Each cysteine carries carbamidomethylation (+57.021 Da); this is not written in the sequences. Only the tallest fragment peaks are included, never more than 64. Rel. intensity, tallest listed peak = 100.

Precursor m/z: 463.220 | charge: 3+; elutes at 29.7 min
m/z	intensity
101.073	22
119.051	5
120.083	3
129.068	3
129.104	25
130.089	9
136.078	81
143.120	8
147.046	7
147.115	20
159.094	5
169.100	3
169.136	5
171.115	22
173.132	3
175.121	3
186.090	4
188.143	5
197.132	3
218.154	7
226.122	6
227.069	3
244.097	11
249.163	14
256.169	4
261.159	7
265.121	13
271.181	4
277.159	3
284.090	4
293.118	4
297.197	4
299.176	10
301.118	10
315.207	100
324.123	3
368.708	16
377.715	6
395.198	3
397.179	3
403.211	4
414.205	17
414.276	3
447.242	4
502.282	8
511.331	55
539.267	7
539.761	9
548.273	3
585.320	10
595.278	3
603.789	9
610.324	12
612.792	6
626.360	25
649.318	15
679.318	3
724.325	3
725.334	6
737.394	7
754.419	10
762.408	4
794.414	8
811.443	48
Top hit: YEQNKDYWNK [confident, 99%]
Mods: none
Formula: C63H86N16O20
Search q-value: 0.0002
Stretches of unproven order: Q3-K5, D6-Y7
Peak labels:
mz,ion
136.078,immonium Y
129.104,y1-H2O
101.073,immonium Q
147.115,y1
265.121,a2
603.789,y9-H2O++
539.761,y8-NH3++
130.089,y1-NH3
539.267,y8-H2O++
261.159,y2
612.792,y9++
725.334,y5
159.094,immonium W
447.242,y3
293.118,b2
548.273,y8++

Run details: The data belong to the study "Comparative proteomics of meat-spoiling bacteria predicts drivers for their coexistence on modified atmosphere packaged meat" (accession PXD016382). Experimental condition: material: bacterial cells; medium: meat simulation medium; time: exponential growth phase. Digestion was done with trypsin. Run on Q Exactive HF-X, fragmented with HCD.